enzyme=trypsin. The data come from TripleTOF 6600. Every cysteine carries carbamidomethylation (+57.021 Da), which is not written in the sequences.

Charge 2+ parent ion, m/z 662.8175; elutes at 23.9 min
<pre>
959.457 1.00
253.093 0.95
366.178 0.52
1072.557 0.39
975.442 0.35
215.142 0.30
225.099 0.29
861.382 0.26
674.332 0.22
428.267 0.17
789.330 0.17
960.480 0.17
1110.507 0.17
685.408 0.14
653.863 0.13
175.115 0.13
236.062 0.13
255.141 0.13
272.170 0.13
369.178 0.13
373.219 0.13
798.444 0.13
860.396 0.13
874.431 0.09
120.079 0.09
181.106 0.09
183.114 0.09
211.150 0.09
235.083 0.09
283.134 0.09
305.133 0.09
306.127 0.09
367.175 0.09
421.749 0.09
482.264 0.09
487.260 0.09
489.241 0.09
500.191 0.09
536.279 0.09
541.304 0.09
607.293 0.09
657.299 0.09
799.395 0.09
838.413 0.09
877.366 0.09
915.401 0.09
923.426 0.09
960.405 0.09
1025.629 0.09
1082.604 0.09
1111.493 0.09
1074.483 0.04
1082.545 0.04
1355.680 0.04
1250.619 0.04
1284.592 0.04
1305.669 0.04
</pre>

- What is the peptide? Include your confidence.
  DHIVADWDTPR
Reliability: 99%

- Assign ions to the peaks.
  225.099 a2; 235.083 b2-H2O; 253.093 b2; 255.141 y2-NH3; 272.170 y2; 366.178 b3; 373.219 y3; 536.279 b5; 657.299 y5-NH3; 674.332 y5; 860.396 y7; 959.457 y8; 1072.557 y9

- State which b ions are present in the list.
  b2, b3 and b5.

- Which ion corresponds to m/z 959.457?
  You are looking at y8 at m/z 959.457, which corresponds to the last 8 residues (VADWDTPR), charge 1+.

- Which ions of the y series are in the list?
  y2, y3, y5, y7, y8 and y9.